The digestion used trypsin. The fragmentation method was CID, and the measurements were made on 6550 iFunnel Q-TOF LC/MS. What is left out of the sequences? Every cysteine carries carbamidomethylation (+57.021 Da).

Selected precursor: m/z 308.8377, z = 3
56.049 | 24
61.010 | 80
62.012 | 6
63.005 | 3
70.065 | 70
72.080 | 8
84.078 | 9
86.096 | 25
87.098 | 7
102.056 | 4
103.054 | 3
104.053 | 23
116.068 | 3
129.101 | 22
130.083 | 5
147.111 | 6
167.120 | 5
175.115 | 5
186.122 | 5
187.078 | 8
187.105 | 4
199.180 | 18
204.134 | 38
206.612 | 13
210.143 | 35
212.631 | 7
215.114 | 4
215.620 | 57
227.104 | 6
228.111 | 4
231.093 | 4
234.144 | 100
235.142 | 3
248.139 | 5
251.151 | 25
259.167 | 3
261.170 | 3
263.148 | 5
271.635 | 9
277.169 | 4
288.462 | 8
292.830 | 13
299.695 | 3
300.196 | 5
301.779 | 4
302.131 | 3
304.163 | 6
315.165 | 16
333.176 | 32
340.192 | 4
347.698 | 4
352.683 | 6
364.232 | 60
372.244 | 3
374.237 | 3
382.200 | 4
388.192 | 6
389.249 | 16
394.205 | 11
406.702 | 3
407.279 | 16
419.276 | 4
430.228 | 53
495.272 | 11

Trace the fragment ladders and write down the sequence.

A neutral mass of 923.491 Da follows from the precursor at m/z 308.8377 with charge 3+.

With water plus a proton (19.018) as the starting point, the y ladder from the C-terminus reads:
y1 147.111: +128.093 = K
y2 204.134: +57.023 = G
y3 333.176: +129.042 = E
y4 430.228: +97.052 = P
From the final y ion to the full peptide (MH+): 494.27 = a stretch of undetermined residues

b series, reading in from the N-terminus, initial value a proton (1.007):
b2 251.151: +250.144 = a mass that would fit H + L/I
b3 364.232: +113.081 = L/I
b4 495.272: +131.040 = M

That gives <250.144>LMPEGK; these steps do not settle the rest. Each L may be isoleucine.

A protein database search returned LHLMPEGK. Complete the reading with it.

LH weighs 250.143, for the gap of 250.144.
Total: 923.490 Da calculated, 923.491 Da from the precursor.

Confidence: very strong
Assignments:
70.07  imm(P)
364.23  b3
215.62  y4^2
430.23  y4
204.13  y2
333.18  y3
251.15  b2
86.10  imm(L/I)
104.05  imm(M)
129.10  y1-H2O
315.17  y3-H2O
206.61  y4-H2O^2
495.27  b4
147.11  y1
248.14  b4^2
186.12  y2-H2O
102.06  imm(E)
187.11  y2-NH3